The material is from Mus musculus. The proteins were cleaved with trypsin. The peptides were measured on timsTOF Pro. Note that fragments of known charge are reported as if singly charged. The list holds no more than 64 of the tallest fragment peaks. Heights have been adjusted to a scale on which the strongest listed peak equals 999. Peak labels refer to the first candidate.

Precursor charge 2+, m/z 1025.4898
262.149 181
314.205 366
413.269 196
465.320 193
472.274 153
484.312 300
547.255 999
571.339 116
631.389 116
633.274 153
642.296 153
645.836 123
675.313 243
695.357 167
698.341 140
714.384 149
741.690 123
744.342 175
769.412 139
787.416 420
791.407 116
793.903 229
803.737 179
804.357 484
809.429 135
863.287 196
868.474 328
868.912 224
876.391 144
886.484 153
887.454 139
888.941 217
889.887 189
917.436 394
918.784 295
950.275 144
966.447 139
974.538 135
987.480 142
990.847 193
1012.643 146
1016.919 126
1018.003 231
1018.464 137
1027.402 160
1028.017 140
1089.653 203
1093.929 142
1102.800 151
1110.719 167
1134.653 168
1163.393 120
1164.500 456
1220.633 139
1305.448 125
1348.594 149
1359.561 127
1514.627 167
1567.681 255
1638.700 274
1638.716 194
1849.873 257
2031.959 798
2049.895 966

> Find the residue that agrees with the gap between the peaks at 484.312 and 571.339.
Gap of 87.027 observed, consistent with residue mass 87.032 for serine (S).

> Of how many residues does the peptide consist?
Number of residues: 19.

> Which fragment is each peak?
ion	m/z
y2	262.149
y5	547.255
y6	675.313
y7	804.357
y8	917.436
y10	1164.500
y17	1849.873
b3	314.205
b4	413.269
b5	484.312
b6	571.339
b8	787.416
b9	886.484
y18-NH3²⁺	966.447
b8-H2O	769.412
b9-H2O	868.474

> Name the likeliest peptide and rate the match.
TVLVASDTVSC[+57.0215]LEQGNNSR (0.99)

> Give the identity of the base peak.
m/z 547.255 represents y5, namely the last 5 residues (GNNSR), charge 1+.

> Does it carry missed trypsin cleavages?
No missed sites.